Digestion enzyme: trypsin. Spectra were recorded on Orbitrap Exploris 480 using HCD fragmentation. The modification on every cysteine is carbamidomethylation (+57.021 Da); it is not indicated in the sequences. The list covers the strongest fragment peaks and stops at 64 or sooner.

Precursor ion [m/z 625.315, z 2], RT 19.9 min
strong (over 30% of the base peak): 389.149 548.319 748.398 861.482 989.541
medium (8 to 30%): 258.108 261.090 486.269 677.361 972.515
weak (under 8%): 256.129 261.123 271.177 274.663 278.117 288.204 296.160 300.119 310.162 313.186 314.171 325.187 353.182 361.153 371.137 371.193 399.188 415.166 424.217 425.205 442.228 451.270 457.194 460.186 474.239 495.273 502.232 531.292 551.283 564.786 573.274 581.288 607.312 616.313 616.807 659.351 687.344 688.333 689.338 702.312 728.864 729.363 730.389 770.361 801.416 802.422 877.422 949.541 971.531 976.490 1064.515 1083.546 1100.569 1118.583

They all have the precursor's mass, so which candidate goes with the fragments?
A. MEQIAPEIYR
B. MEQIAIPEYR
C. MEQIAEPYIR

(C)
Matched b and y ions by option: 11 for A, 10 for B and 14 for C.

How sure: confident
Fragment annotation: 258.108 = int. EQ; 261.090 = b(2); 261.123 = int. PY; 271.177 = y(2)-NH3; 288.204 = y(2); 296.160 = int. IAE-H2O; 313.186 = int. QIA; 314.171 = int. IAE; 353.182 = int. EQI-H2O; 361.153 = a(3); 371.137 = b(3)-H2O; 371.193 = int. EQI; 389.149 = b(3); 442.228 = int. EQIA; 451.270 = y(3); 474.239 = a(4); 486.269 = y(8)-H2O++; 495.273 = y(8)++; 502.232 = b(4); 531.292 = y(4)-NH3; 548.319 = y(4); 551.283 = y(9)-NH3++; 573.274 = b(5); 616.313 = p-H2O++; 616.807 = p-NH3++; 659.351 = y(5)-H2O; 677.361 = y(5); 702.312 = b(6); 730.389 = y(6)-H2O; 748.398 = y(6); 861.482 = y(7); 971.531 = y(8)-H2O; 972.515 = y(8)-NH3; 989.541 = y(8); 1100.569 = y(9)-H2O; 1118.583 = y(9)